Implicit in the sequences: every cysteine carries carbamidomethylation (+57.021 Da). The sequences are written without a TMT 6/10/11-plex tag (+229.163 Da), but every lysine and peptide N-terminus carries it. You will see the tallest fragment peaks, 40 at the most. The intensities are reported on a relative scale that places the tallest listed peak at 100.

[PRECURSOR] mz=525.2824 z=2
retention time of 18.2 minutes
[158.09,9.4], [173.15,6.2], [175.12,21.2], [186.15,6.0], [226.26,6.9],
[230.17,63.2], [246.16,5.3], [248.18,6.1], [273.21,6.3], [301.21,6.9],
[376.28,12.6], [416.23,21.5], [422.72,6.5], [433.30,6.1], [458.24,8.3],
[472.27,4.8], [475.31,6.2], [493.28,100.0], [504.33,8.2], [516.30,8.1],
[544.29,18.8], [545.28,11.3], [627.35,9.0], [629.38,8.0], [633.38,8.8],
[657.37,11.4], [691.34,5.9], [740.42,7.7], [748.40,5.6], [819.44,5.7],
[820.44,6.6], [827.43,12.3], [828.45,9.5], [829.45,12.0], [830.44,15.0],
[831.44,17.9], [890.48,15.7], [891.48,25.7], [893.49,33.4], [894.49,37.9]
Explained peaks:
ion	m/z
y1+	175.12
y2+	246.16
b2+	416.23
b3+	544.29
b4+	657.37
y1-NH3+	158.09
y6-CH4SO+	627.35
b5-CH4SO+	740.42
a3+	516.30
a4+	629.38
parent-CH4SO++	493.28
tag ion	230.17
Suggested sequence: EGQLM[Oxidation]AR (confident, 99%)
Elemental formula: C40[13C]4H77N12[15N]O14S; Monoisotopic mass: 1048.5538 Da; Matched intensity: 47%; Bonds covered: 5 of 6; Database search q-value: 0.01; Source protein: Protein O-glucosyltransferase 3 (POGLUT3, Q7Z4H8); Residues: 443-449; Organism: Homo sapiens; Precursor neutral mass: 1048.550 Da; Residues whose order the peaks leave open: E1-G2

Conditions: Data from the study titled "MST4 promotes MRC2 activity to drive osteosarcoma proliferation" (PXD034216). The biological material was derived from Homo sapiens. Recorded for this sample: strain: SaOS-2; material: osteosarcoma cells; tmt mix: MST4 overexpression and empty vector control, three replicates each. enzyme=trypsin. Fragmentation was carried out by HCD, with Orbitrap Fusion as the instrument.